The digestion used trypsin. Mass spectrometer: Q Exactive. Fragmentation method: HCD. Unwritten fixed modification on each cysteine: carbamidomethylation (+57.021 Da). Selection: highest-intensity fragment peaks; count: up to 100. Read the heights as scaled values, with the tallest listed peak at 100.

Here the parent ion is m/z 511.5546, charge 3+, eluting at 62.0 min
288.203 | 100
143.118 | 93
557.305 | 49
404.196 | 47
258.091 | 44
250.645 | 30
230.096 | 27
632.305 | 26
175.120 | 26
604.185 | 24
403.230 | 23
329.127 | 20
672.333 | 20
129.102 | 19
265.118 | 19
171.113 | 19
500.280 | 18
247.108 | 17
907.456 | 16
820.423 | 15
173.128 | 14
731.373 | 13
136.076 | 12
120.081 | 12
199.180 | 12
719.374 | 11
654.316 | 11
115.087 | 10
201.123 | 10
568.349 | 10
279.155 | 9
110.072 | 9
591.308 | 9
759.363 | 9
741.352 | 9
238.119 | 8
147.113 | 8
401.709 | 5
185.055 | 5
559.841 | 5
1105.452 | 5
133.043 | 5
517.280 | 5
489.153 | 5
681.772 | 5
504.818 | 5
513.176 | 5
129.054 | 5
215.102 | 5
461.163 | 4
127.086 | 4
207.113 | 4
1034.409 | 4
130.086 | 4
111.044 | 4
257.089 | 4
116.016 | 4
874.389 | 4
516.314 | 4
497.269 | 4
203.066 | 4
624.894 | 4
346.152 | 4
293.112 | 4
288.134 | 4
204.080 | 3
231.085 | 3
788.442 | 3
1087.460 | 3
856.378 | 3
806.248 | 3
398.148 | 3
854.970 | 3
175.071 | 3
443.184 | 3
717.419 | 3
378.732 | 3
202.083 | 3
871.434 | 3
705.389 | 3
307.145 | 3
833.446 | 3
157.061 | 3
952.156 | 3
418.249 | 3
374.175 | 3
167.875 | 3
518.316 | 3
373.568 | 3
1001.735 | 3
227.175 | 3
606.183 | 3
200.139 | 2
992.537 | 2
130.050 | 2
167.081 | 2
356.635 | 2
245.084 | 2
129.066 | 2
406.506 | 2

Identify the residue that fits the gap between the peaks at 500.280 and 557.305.
The residue matching the gap of 57.025 is glycine (G), residue mass 57.021.

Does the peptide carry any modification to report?
No modifications to list.

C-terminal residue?
R (arginine).

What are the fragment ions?
y1 (175.120) | y2 (288.203) | y3 (403.230) | y4 (500.280) | y4^2 (250.645) | y5 (557.305) | y5^2 (279.155) | y6 (672.333) | y7 (759.363) | y8 (874.389) | y10 (1105.452) | y12^2 (681.772) | b2 (171.113) | y6-H2O (654.316) | y7-H2O (741.352) | y8-H2O (856.378) | a2 (143.118) | int DS-CO (175.071) | int DS-H2O (185.055) | int DS (203.066) | int PC-CO (230.096) | int PC (258.091) | int PCA (329.127) | int PCACD (604.185) | imm C(cam) (133.043)

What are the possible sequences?
GIPCACDSDGPDIR
Posterior probability: 0.99
Close rivals: none in contention

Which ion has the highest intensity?
m/z 288.203 = y2; the last 2 residues (IR), charge 1+.

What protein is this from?
N.vectensis toxin 1 5 (v1g113166, P0CH46), residues 39 to 52 (other genes whose proteins hold it: 4).

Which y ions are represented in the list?
y1, y2, y3, y4, y5, y6, y7, y8, y10 and y12.

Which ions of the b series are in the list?
b2.